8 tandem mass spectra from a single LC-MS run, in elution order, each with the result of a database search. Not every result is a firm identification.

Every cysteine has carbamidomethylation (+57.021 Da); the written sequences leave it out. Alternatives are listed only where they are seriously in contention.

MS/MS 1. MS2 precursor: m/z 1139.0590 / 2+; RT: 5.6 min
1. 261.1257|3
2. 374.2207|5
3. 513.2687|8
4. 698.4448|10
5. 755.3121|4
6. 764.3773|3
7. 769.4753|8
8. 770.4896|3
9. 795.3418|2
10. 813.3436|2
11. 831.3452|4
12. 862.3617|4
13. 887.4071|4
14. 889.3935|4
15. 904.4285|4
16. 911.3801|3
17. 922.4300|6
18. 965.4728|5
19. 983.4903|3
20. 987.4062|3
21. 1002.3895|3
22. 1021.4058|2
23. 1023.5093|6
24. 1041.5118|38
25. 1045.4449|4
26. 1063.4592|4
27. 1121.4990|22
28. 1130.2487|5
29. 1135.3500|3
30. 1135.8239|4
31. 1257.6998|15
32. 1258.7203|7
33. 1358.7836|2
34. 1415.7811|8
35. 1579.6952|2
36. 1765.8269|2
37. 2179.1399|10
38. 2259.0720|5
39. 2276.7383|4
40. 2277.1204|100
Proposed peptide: M[+15.9949]LAYS[+79.9663]TVGTPDYIAPEVLLK
Confidence: tentative
Other candidates: M[+15.9949]LAYST[+79.9663]VGTPDYIAPEVLLK - speculative; M[+15.9949]LAY[+79.9663]STVGTPDYIAPEVLLK - speculative
These differ only in where the modification sits.
Fragment annotation (top candidate):
* 698.4448 = y6
* 769.4753 = y7 +A
* 1257.6998 = y11
* 1358.7836 = y12 +T
* 1415.7811 = y13 +G
* 261.1257 = b2 +M[+15.9949]L
* 1579.6952 = b14
* 764.3773 = b7-H3PO4
* 922.4300 = b9-H3PO4
* 1002.3895 = b9-H2O
* 2277.1204 = p

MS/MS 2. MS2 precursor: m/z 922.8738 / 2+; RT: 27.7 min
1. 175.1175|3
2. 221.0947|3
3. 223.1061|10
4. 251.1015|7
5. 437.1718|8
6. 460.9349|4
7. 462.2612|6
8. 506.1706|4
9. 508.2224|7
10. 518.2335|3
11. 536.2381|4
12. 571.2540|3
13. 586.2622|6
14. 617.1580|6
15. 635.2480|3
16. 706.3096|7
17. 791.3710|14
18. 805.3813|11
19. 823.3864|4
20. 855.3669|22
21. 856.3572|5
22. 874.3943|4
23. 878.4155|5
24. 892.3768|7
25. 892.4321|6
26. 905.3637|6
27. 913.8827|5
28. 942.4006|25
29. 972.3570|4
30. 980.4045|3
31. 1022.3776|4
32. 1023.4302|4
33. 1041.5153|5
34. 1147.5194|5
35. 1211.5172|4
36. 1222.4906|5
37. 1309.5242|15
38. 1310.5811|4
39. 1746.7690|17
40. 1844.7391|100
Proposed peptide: SYADVSTVS[+79.9663]PGDYTM[+15.9949]R
Confidence: fair
Other candidates: SYADVST[+79.9663]VSPGDYTM[+15.9949]R - speculative
These differ only in where the modification sits.
Fragment annotation (top candidate):
* 175.1175 = y1 +R
* 586.2622 = y4 +YTM[+15.9949]
* 855.3669 = y7 +PGD
* 1022.3776 = y8 +S[+79.9663]
* 1222.4906 = y10 +TV
* 1309.5242 = y11 +S
* 251.1015 = b2 +SY
* 437.1718 = b4 +AD
* 536.2381 = b5 +V
* 823.3864 = b8 +STV
* 791.3710 = y7-CH4SO
* 1211.5172 = y11-H3PO4
* 1310.5811 = y12-H3PO4
* 518.2335 = b5-H2O
* 706.3096 = b7-H2O
* 805.3813 = b8-H2O
* 972.3570 = b9-H2O
* 223.1061 = a2
* 913.8827 = p-H2O^2
* 1844.7391 = p

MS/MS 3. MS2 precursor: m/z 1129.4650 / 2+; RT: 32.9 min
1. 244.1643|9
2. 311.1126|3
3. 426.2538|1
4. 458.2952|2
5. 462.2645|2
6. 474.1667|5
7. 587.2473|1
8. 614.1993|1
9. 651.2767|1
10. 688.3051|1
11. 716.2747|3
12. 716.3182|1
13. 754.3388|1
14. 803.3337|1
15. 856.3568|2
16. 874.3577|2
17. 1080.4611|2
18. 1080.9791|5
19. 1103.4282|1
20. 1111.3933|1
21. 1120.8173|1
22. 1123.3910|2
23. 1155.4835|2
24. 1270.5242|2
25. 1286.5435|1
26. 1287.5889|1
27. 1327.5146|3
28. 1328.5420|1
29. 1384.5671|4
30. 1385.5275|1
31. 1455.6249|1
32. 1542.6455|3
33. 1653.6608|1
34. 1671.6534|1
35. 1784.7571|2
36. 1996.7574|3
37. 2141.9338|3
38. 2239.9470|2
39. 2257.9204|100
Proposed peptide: M[+15.9949]YYLESAGGDGDQTS[+79.9663]ETIPK
Confidence: good
Other candidates: M[+15.9949]YYLESAGGDGDQT[+79.9663]SETIPK - speculative
These differ only in where the modification sits.
Fragment annotation (top candidate):
* 244.1643 = y2 +PK
* 458.2952 = y4 +TI
* 754.3388 = y6 +S[+79.9663]E
* 1155.4835 = y10
* 1270.5242 = y11 +D
* 1384.5671 = y13 +GG
* 1455.6249 = y14 +A
* 1542.6455 = y15 +S
* 1671.6534 = y16 +E
* 1784.7571 = y17 +L
* 474.1667 = b3 +M[+15.9949]YY
* 587.2473 = b4 +L
* 803.3337 = b6 +ES
* 874.3577 = b7 +A
* 1103.4282 = b10 +GGD
* 1653.6608 = y16-H2O
* 856.3568 = b7-H2O
* 1385.5275 = b13-H2O
* 1996.7574 = b18-H2O
* 1080.4611 = p-H3PO4^2
* 2257.9204 = p

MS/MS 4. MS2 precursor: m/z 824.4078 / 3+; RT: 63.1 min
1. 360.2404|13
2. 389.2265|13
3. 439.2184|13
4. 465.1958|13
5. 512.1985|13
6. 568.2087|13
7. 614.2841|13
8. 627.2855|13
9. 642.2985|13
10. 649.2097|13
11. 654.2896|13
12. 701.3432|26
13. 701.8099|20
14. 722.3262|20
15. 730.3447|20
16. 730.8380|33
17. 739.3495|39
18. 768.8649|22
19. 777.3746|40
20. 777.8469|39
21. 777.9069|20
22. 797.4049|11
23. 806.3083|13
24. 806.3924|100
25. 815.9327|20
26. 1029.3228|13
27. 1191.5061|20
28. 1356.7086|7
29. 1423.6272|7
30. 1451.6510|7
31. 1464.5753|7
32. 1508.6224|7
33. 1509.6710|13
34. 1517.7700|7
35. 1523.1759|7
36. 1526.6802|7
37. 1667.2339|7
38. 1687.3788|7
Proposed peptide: no peptide assigned

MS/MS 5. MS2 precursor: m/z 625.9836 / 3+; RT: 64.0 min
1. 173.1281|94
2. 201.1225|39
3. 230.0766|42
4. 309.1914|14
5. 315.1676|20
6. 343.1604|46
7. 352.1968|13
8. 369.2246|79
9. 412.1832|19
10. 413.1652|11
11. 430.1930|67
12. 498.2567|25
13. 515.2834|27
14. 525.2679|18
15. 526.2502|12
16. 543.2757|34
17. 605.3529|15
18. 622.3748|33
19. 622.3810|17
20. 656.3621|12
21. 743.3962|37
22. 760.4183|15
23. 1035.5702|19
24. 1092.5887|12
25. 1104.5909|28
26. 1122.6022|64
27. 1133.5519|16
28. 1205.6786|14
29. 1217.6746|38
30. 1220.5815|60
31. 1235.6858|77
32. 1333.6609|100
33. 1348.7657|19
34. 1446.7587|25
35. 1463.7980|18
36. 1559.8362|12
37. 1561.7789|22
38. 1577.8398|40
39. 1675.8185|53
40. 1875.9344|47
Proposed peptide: SLNDIISSGLSS[+79.9663]PRPPR
Confidence: tentative
Other candidates: SINDIISSGLSS[+79.9663]PRPPR - tentative; SLNDIISSGLS[+79.9663]SPRPPR - speculative
Fragment annotation (top candidate):
* 369.2246 = y3 +PPR
* 622.3810 = y5 +PR
* 1133.5519 = y10
* 1220.5815 = y11 +S
* 1333.6609 = y12 +I
* 1446.7587 = y13 +I
* 1561.7789 = y14 +D
* 1675.8185 = y15 +N
* 201.1225 = b2 +SL
* 315.1676 = b3 +N
* 430.1930 = b4 +D
* 543.2757 = b5 +I
* 656.3621 = b6 +I
* 743.3962 = b7 +S
* 352.1968 = y3-NH3
* 605.3529 = y5-NH3
* 1035.5702 = y10-H3PO4
* 1122.6022 = y11-H3PO4
* 1235.6858 = y12-H3PO4
* 1348.7657 = y13-H3PO4
* 1463.7980 = y14-H3PO4
* 1577.8398 = y15-H3PO4
* 412.1832 = b4-H2O
* 413.1652 = b4-NH3
* 525.2679 = b5-H2O
* 526.2502 = b5-NH3
* 173.1281 = a2
* 515.2834 = a5
* 1875.9344 = p
* 230.0766 = internal-ND
* 343.1604 = internal-LND

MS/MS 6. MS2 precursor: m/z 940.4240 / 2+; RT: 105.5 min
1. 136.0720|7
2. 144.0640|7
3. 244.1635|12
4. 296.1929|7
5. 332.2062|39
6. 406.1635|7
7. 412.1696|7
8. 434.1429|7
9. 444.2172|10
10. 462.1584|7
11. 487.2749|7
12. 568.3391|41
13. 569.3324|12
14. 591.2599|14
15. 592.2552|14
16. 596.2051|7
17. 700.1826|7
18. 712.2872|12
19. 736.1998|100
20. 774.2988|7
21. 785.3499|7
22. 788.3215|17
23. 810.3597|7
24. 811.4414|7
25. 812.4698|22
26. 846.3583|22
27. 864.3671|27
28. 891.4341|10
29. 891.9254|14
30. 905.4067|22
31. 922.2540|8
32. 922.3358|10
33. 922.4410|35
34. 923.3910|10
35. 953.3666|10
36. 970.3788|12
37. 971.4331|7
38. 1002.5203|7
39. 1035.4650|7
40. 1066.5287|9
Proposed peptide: SGFNYS[+79.9663]GGFAPFPVQPK
Confidence: speculative
Other candidates: S[+79.9663]GFNYSGGFAPFPVQPK - speculative; SGFNY[+79.9663]SGGFAPFPVQPK - speculative
These differ only in where the modification sits.
Fragment annotation (top candidate):
* 244.1635 = y2 +PK
* 568.3391 = y5 +PVQ
* 812.4698 = y7 +PF
* 891.4341 = p-H3PO4^2

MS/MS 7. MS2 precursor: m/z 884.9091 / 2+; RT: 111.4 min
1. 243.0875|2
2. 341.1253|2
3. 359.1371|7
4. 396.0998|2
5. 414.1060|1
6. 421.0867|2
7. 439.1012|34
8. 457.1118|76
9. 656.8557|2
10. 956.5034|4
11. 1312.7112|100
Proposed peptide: unidentified

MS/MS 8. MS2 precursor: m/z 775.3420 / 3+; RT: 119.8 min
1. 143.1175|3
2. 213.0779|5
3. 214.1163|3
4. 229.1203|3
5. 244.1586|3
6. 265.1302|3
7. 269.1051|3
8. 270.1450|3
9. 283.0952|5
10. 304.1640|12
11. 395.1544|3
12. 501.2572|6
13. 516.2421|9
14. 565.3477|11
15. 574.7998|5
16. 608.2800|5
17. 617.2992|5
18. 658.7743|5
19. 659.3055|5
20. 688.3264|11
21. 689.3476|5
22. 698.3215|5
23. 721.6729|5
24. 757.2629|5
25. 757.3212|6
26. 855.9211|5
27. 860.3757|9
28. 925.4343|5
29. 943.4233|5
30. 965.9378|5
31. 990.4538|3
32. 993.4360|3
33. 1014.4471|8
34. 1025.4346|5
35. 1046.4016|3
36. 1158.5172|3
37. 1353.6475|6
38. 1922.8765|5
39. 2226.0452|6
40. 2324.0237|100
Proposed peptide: IIS[+79.9663]PERHDAFAM[+15.9949]GDATPDER
Confidence: good
Fragment annotation:
* 304.1640 = y2 +ER
* 516.2421 = y4 +PD
* 617.2992 = y5 +T
* 688.3264 = y6 +A
* 860.3757 = y8 +GD
* 965.9378 = y17^2
* 659.3055 = b11^2
* 1014.4471 = y10-CH4SO
* 501.2572 = b9-H3PO4^2
* 574.7998 = b10-H3PO4^2
* 1922.8765 = b18-H3PO4
* 2324.0237 = p
* 270.1450 = internal-ATP

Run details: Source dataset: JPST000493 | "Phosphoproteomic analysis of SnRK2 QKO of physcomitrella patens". Phosphopeptide analysis by LC-MS/MS on a TripleTOF 5600; identification with Mascot and label-free quantification with Skyline. Digestion: trypsin. Instrument | TripleTOF 5600.